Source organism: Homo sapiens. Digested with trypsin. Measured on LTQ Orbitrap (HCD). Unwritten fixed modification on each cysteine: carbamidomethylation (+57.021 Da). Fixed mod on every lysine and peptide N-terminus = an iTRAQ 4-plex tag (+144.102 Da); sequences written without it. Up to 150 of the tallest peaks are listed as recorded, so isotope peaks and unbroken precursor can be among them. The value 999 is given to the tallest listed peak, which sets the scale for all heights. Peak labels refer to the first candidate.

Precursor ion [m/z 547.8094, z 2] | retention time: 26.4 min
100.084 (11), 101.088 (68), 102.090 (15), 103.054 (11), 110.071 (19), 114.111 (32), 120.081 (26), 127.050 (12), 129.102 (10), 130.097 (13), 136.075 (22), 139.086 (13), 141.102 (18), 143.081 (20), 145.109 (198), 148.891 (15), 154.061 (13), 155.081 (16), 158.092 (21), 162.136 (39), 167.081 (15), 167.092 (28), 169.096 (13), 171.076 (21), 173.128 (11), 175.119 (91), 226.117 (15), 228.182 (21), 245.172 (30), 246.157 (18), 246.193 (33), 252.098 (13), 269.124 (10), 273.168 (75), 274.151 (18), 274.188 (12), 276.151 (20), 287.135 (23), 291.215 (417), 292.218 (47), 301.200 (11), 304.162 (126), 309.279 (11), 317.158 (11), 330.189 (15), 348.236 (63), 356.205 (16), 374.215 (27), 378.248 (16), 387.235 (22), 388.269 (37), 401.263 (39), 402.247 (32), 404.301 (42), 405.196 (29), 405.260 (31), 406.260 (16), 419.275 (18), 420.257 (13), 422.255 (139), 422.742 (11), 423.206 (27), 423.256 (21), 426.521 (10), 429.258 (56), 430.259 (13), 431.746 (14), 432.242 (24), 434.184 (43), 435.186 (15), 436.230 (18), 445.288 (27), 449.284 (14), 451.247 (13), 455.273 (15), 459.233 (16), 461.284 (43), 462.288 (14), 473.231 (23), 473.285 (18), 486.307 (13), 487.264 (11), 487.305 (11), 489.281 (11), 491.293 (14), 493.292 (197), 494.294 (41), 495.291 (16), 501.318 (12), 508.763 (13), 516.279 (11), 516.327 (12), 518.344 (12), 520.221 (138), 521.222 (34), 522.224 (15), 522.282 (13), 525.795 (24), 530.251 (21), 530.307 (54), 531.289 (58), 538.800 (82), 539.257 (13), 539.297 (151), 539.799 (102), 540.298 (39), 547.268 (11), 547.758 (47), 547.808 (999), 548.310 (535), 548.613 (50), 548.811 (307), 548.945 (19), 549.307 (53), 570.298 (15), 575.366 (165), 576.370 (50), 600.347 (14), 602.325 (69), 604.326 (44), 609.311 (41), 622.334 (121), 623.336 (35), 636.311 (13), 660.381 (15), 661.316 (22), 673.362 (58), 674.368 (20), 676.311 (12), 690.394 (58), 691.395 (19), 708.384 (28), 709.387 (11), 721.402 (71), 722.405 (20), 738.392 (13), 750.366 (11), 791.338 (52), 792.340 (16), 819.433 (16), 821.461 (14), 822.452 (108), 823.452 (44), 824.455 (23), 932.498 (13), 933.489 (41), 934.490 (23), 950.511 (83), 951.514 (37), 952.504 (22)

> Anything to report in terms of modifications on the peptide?
No modifications to list.

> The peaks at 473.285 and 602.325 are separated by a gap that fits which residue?
Spacing 129.040 -> glutamate (E), residue mass 129.043.

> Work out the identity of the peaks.
y1 +K 291.22, y2 +M 422.26, y3 +A 493.29, y4 +E 622.33, y5 +V 721.40, y6 +T 822.45, b1 +Q 273.17, b2 +T 374.22, b3 +V 473.29, b4 +E 602.33, b5 +A 673.36, y1-NH3 274.19, y4-H2O 604.33, b2-H2O 356.21, b3-H2O 455.27, a1 245.17, a3 445.29, precursor-H2O++ 538.80, precursor-NH3++ 539.30, precursor++ 547.81, cleaved tag 145.11, tag reporter 114.11, y1 13C 292.22, y2 13C 423.26, y3 13C 494.29, precursor-NH3++ 13C 539.80, precursor-NH3++ 13C2 540.30, precursor++ 13C 548.31, precursor++ 13C2 548.81, y4 13C 623.34, b5 13C 674.37, y5 13C 722.41, y6 13C 823.45, y6 13C2 824.46

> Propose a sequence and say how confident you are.
QTVEAMK (confidence 99%)

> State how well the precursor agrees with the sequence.
Using the theoretical m/z of 547.8095, one obtains an error of -0.2 ppm.